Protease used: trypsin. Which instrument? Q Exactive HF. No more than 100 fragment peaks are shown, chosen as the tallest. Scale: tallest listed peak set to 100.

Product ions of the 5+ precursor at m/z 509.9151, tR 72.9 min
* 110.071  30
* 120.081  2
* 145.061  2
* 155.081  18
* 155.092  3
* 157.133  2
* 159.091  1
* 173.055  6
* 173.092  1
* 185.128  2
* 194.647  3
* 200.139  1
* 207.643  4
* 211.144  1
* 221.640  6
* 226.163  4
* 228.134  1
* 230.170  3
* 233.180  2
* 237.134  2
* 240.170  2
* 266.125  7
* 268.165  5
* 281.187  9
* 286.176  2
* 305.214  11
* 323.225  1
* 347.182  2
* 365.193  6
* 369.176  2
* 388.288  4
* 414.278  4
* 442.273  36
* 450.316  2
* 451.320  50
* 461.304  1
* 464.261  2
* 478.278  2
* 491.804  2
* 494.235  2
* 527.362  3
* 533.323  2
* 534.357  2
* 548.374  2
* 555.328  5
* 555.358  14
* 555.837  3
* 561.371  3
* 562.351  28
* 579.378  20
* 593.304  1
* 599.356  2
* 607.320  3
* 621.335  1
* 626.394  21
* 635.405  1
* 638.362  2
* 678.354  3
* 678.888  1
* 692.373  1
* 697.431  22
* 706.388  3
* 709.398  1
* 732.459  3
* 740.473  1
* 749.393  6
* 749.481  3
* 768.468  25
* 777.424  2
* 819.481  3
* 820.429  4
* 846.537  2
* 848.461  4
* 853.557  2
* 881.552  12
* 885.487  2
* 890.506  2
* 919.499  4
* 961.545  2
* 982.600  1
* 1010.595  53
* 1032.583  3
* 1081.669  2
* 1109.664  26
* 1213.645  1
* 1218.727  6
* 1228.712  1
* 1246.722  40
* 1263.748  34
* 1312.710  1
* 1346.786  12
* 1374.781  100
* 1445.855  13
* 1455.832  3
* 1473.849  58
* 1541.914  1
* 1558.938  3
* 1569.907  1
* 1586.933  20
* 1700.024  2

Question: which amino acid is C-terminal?
Residue: lysine (K).

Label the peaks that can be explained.
immonium H at 110.071, internal PG at 155.081, internal IA-CO at 157.133, internal IA at 185.128, internal QV-CO at 200.139, internal LP at 211.144, b1²⁺ at 221.640, y1²⁺ at 226.163, internal QV at 228.134, internal VH at 237.134, internal HQ at 266.125, internal LPG at 268.165, tag ion at 305.214, internal VHQ at 365.193, a1 at 414.278, b1 at 442.273, y1 at 451.320, internal VHQV at 464.261, internal HQVL at 478.278, internal EVHQ at 494.235, a2 at 527.362, b2 at 555.358, y2-H2O at 561.371, y2-NH3 at 562.351, y2 at 579.378, b3 at 626.394, b10-H2O²⁺ at 678.888, b4 at 697.431, y4-NH3 at 732.459, a5 at 740.473, y4 at 749.481, b5 at 768.468, y5 at 846.537, a6 at 853.557, b6 at 881.552, a7 at 982.600, b7 at 1010.595, a8 at 1081.669, b8 at 1109.664, a9 at 1218.727, b9-H2O at 1228.712, b9 at 1246.722, a10 at 1346.786, b10 at 1374.781, a11 at 1445.855, b11-H2O at 1455.832, b11 at 1473.849, a12 at 1558.938, b12-NH3 at 1569.907, b12 at 1586.933, b13 at 1700.024

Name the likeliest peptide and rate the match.
[TMTpro]-HIAAALEVHQVLLPGLQK[TMTpro] (high, 99%)

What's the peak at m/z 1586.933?
The ion b12 gives the peak at m/z 1586.933; it corresponds to the first 12 residues (HIAAALEVHQVL), charge 1+.

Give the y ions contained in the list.
y1, y2, y4 and y5.